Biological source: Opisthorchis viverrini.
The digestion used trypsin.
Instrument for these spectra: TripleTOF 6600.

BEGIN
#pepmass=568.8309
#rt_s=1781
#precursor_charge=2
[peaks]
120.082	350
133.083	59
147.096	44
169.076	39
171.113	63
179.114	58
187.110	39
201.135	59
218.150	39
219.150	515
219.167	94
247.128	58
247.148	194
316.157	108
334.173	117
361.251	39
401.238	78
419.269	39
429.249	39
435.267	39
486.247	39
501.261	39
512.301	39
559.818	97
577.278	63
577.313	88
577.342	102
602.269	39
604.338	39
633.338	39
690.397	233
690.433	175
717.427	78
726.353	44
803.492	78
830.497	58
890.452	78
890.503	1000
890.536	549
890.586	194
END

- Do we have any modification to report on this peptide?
  No, none.

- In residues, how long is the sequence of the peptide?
  10 residues long.

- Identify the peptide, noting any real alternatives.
  FVSLISETLK
Assignment confidence: 99%

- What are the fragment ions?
  890.503 y8
219.150 a2
120.082 immonium F
690.397 y6
247.148 b2
334.173 b3
316.157 b3-H2O
559.818 precursor-H2O^2
577.313 y5
401.238 internal-SLIS
803.492 y7
361.251 y3
429.249 b4-H2O

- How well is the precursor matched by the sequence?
  The calculated value is m/z 568.8317, and the resulting error is -1.4 ppm.

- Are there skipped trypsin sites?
  No.

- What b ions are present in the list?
  b2 and b3.

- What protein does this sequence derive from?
  SH3 domain protein (T265_04098, A0A074ZTW5), residues 231 to 240 (other genes whose proteins hold it: 1).